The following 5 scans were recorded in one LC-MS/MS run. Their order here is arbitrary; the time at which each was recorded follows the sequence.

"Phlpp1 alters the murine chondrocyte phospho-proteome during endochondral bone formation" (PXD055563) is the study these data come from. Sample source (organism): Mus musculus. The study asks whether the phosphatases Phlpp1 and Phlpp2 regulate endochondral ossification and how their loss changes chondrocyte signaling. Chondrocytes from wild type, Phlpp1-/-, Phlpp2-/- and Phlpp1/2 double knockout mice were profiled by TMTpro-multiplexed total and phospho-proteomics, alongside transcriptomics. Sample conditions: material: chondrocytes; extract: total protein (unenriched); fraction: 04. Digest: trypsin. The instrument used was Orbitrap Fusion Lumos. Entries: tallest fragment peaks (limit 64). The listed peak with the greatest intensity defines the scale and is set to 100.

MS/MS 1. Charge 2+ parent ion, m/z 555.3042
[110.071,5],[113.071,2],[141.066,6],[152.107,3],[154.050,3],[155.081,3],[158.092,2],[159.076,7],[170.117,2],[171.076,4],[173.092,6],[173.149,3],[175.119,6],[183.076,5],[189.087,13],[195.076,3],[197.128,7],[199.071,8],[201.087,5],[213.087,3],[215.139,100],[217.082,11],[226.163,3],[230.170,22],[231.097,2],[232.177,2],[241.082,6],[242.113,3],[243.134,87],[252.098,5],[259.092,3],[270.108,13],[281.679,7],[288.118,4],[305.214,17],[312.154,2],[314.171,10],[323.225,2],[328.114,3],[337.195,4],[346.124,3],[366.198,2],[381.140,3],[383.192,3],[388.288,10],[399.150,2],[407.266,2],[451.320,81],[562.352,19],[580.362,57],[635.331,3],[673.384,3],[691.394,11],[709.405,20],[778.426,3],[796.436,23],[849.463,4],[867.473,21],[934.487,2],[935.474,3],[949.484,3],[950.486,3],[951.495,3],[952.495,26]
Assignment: LEASEEK(+304.21)
Reliability: 0.99
Labelled peaks:
m/z 215.139: a2
m/z 243.134: b2
m/z 451.320: y1
m/z 580.362: y2
m/z 796.436: y4
m/z 867.473: y5
m/z 709.405: y3
m/z 562.352: y2-H2O
m/z 305.214: tag ion
m/z 189.087: internal SE-CO
m/z 270.108: internal EAS-H2O
m/z 691.394: y3-H2O
m/z 217.082: internal SE
m/z 314.171: b3
m/z 199.071: internal SE-H2O
m/z 159.076: internal AS
m/z 173.092: internal EA-CO
m/z 241.082: internal EE-H2O
m/z 141.066: internal AS-H2O
m/z 183.076: internal EA-H2O
m/z 201.087: internal EA
m/z 849.463: y5-H2O
m/z 288.118: internal EAS
m/z 259.092: internal EE
m/z 346.124: internal SEE
m/z 778.426: y4-H2O
m/z 328.114: internal SEE-H2O
m/z 383.192: b4-H2O
m/z 231.097: internal EE-CO
Recorded at 30.0 min

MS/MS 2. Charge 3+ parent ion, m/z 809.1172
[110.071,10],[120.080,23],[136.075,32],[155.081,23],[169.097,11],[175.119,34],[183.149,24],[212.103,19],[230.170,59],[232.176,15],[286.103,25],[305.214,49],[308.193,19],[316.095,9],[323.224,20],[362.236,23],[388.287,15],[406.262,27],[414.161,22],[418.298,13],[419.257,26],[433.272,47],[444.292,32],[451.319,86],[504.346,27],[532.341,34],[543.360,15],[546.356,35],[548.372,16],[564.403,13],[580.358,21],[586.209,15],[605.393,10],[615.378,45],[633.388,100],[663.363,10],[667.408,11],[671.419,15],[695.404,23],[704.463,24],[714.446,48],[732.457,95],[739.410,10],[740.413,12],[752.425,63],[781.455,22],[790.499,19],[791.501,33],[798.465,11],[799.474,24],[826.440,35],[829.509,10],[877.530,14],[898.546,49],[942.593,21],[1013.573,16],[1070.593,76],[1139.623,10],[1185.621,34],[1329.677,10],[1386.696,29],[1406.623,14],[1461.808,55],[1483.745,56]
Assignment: (+304.21)-QLSVPIPGGSN(+0.98)GDVQQVGVIR
Reliability: 0.99
Labelled peaks:
m/z 633.388: b3
m/z 732.457: b4
m/z 1070.593: y10
m/z 1483.745: y15
m/z 305.214: tag ion
m/z 898.546: y8
m/z 714.446: b4-H2O
m/z 433.272: b1
m/z 615.378: b3-H2O
m/z 546.356: b2
m/z 1185.621: y11
m/z 175.119: y1
m/z 444.292: y4
m/z 1386.696: y14
m/z 799.474: y7
m/z 704.463: a4
m/z 155.081: internal PG
m/z 414.161: internal PGGSN(+0.98)
m/z 942.593: b6
m/z 212.103: internal PGG
m/z 1013.573: y9
m/z 671.419: y6
m/z 543.360: y5
m/z 829.509: b5
m/z 1329.677: y13
m/z 605.393: a3
Recorded at 97.0 min

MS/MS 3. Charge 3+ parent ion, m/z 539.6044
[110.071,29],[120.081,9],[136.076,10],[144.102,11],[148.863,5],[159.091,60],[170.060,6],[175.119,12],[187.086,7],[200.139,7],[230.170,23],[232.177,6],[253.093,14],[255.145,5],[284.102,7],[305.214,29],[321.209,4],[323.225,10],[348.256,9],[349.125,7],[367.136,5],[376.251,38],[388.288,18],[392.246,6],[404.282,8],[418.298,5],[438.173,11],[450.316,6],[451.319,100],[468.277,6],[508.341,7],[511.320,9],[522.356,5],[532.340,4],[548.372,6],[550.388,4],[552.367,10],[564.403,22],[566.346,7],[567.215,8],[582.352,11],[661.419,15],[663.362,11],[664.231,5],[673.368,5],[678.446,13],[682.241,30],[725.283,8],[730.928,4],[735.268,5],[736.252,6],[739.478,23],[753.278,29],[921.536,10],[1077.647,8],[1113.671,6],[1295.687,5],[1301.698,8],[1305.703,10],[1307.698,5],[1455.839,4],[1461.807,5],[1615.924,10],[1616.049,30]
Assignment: HDNAEDAWNLK(+304.21)
Reliability: 0.99
Labelled peaks:
m/z 451.319: y1
m/z 159.091: imm. W
m/z 682.241: b6
m/z 753.278: b7
m/z 305.214: tag ion
m/z 110.071: imm. H
m/z 564.403: y2
m/z 661.419: y3-NH3
m/z 253.093: b2
m/z 678.446: y3
m/z 438.173: b4
m/z 567.215: b5
m/z 725.283: a7
m/z 349.125: b3-H2O
m/z 736.252: b7-NH3
m/z 367.136: b3
m/z 735.268: b7-H2O
m/z 664.231: b6-H2O
Recorded at 61.9 min

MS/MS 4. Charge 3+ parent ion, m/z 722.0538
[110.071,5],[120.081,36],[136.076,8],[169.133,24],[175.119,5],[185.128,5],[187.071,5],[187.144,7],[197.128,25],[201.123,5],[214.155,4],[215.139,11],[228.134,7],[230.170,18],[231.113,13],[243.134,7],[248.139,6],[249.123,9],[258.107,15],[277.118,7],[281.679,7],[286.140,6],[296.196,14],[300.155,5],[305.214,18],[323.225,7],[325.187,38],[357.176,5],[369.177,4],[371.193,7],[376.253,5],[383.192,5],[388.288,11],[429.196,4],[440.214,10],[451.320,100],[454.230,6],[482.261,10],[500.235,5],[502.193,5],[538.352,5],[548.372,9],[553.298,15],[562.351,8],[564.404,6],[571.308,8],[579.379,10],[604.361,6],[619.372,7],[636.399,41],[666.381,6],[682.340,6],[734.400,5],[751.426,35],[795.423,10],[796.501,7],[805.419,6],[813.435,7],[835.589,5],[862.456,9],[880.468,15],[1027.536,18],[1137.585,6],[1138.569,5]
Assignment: LTVADALEPVQFEDGQK(+304.21)
Reliability: 0.99
Labelled peaks:
m/z 451.320: y1
m/z 636.399: y3
m/z 325.187: internal PVQ
m/z 120.081: imm. F
m/z 751.426: y4
m/z 197.128: b2-H2O
m/z 305.214: tag ion
m/z 1027.536: y6
m/z 553.298: b6-H2O
m/z 880.468: y5
m/z 258.107: internal ADA
m/z 296.196: b3-H2O
m/z 215.139: b2
m/z 579.379: y2
m/z 795.423: b8-H2O
m/z 482.261: b5-H2O
m/z 862.456: y5-H2O
m/z 249.123: internal FE-CO
m/z 562.351: y2-NH3
m/z 571.308: b6
m/z 228.134: internal VQ
m/z 243.134: internal LE
m/z 187.144: a2
m/z 281.679: y2-NH3(2+)
m/z 619.372: y3-NH3
m/z 813.435: b8
m/z 277.118: internal FE
m/z 371.193: internal ADAL
m/z 1137.585: y7-H2O
m/z 286.140: internal VAD
m/z 454.230: internal EPVQ
m/z 666.381: b7-H2O
m/z 1138.569: y7-NH3
m/z 201.123: internal TV
m/z 187.071: internal AD
m/z 300.155: internal DAL
m/z 185.128: internal AL
m/z 357.176: internal VADA
m/z 734.400: y4-NH3
m/z 429.196: internal DALE
Recorded at 97.2 min

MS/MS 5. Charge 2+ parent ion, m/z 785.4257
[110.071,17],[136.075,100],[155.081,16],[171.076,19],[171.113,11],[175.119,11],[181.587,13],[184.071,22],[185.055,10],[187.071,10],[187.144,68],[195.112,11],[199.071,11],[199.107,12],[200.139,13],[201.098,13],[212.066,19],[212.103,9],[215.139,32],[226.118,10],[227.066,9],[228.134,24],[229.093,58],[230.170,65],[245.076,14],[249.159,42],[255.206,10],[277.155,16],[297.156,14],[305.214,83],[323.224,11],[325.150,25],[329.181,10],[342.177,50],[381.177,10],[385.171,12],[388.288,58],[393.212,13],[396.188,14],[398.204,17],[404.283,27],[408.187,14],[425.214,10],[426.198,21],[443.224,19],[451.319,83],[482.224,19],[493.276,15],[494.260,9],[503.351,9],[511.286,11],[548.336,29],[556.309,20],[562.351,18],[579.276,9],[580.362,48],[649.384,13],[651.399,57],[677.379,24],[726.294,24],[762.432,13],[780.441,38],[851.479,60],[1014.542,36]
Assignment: TLNNLYAEAEK(+304.21)
Reliability: 0.99
Labelled peaks:
m/z 136.075: imm. Y
m/z 451.319: y1
m/z 305.214: tag ion
m/z 187.144: a2
m/z 851.479: y5
m/z 651.399: y3
m/z 342.177: internal LNN
m/z 580.362: y2
m/z 780.441: y4
m/z 1014.542: y6
m/z 215.139: b2
m/z 426.198: b4-NH3
m/z 556.309: b5
m/z 443.224: b4
m/z 562.351: y2-H2O
m/z 762.432: y4-H2O
m/z 425.214: b4-H2O
m/z 329.181: b3
Recorded at 66.6 min